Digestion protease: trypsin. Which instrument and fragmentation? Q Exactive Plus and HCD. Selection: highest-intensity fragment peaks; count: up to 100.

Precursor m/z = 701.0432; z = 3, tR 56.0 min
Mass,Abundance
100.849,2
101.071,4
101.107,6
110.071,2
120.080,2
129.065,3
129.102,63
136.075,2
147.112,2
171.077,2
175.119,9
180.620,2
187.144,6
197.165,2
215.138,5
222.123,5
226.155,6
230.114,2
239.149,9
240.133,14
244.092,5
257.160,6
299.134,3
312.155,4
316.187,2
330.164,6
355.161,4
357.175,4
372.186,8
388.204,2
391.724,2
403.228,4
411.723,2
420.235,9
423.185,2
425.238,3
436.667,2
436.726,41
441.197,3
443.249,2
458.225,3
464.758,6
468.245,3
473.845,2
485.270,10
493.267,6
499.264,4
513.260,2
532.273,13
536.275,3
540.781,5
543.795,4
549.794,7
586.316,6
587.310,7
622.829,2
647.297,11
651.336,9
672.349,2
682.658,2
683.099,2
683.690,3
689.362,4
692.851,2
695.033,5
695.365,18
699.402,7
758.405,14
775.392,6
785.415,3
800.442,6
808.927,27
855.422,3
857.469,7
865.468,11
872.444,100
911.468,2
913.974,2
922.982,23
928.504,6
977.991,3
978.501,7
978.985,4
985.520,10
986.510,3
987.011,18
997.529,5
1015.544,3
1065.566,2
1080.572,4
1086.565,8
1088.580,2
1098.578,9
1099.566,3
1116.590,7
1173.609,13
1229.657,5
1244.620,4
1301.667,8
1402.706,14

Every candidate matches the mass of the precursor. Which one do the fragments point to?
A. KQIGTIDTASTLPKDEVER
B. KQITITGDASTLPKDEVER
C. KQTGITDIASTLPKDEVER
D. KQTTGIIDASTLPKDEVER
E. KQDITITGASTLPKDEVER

E
b and y ions with a match: 25 for A, 25 for B, 25 for C, 25 for D and 36 for E.

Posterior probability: 99%
Matched peaks: y(1) 175.12, y(3) 403.23, y(4) 532.27, y(5) 647.30, y(6) 775.39, y(6)(2+) 388.20, y(7) 872.44, y(7)(2+) 436.73, y(8) 985.52, y(8)(2+) 493.27, y(9) 1086.57, y(9)(2+) 543.80, y(10) 1173.61, y(10)(2+) 587.31, y(11)(2+) 622.83, y(12) 1301.67, y(12)(2+) 651.34, y(13) 1402.71, y(14)(2+) 758.41, y(15)(2+) 808.93, y(16)(2+) 865.47, y(17)(2+) 922.98, y(18)(2+) 987.01, b(2) 257.16, b(3) 372.19, b(4) 485.27, b(5) 586.32, b(6) 699.40, b(7) 800.44, b(8) 857.47, b(9) 928.50, b(9)(2+) 464.76, b(10) 1015.54, b(11) 1116.59, b(12) 1229.66, b(15)(2+) 785.42, y(7)-NH3 855.42, y(13)-H2O(2+) 692.85, y(17)-H2O(2+) 913.97, y(18)-NH3(2+) 978.50, b(2)-H2O 239.15, b(2)-NH3 240.13, b(2)-H2O(2+) 120.08, b(3)-NH3 355.16, b(4)-NH3 468.25, b(7)-H2O(2+) 391.72, b(8)-H2O(2+) 420.24, b(9)-NH3 911.47, b(10)-H2O 997.53, b(10)-H2O(2+) 499.26, b(11)-H2O 1098.58, b(11)-NH3 1099.57, b(11)-H2O(2+) 549.79, a(1) 101.11, prec-H2O(3+) 695.03, prec-NH3(3+) 695.37, int GA 129.07, int IT-CO 187.14, int IT 215.14, int PK 226.16, int TGA 230.11, int QD 244.09, int DIT-H2O 312.16, int TIT 316.19, int DIT 330.16, int QDI 357.18, int DITI 443.25, int QDIT 458.23, imm Q 101.07